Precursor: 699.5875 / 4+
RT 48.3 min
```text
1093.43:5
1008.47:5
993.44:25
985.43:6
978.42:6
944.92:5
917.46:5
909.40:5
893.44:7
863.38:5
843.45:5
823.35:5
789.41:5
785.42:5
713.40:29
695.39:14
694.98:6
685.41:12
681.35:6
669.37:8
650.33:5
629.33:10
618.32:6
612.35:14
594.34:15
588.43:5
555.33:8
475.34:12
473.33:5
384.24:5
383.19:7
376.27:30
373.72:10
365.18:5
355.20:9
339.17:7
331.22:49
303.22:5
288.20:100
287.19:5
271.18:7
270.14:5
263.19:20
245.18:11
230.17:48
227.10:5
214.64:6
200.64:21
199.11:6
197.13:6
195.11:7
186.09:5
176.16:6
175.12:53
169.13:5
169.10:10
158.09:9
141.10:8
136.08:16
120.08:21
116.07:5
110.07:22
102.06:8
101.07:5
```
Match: [TMT6plex]-TPPSTPPATANLSADDDFQNTDLR with a sodium ion in place of a proton (+21.982 Da) (unlocalised)
ID confidence: 90%
Protein's organism: Mus musculus
Matched peaks: 101.07: immonium Q, 120.08: immonium F, 141.10: internal PA-CO, 158.09: y1-NH3, 169.10: internal PA, 175.12: y1, 186.09: internal AN, 195.11: internal PP, 199.11: internal TP, 230.17: tag ion, 270.14: internal PAT, 271.18: y2-NH3, 288.20: y2, 303.22: a1, 331.22: b1, 365.18: y6-NH3 2+, 383.19: internal PPST, 594.34: b4-H2O, 612.35: b4, 618.32: y5, 685.41: a5, 695.39: b5-H2O, 713.40: b5, 823.35: y14 2+, 893.44: y7, 909.40: y16 2+, 944.92: y17 2+, 993.44: y18 2+, 1008.47: y8

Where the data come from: The biological source of the sample is Mus musculus. Sample details: material: CD4+ T cell blasts; extract: streptavidin affinity purification; mixed: p110δ-AviTag vs control pull-down, unstimulated vs TCR-stimulated. Cleavage enzyme: trypsin. MS2 spectra: HCD, acquired on Q Exactive Plus.